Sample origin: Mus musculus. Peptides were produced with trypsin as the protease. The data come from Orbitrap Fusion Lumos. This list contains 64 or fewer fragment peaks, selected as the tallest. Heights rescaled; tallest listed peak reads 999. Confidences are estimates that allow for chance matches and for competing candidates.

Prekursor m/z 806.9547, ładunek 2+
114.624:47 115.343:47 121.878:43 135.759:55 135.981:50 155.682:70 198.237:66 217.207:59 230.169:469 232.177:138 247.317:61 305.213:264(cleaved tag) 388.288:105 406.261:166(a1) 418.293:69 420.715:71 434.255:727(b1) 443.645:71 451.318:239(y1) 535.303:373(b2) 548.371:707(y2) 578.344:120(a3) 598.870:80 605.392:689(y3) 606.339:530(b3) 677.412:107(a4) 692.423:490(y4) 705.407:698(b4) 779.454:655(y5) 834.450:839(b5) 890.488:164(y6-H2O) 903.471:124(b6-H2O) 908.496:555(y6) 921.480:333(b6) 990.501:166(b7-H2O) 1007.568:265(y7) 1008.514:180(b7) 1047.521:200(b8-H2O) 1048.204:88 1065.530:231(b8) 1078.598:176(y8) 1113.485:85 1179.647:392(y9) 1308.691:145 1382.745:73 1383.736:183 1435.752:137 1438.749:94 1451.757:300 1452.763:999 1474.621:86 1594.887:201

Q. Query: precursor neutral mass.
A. 1611.895 Da, i.e. (m/z − 1.00728) × 2.

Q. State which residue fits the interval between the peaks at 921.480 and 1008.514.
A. Here the gap is 87.034, a match for serine (S) with its residue mass of 87.032.

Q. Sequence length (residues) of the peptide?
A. Peptide length = 10 residues.

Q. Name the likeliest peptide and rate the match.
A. (+304.21)-ETAVESSGPK(+304.21)
Estimated confidence: 99%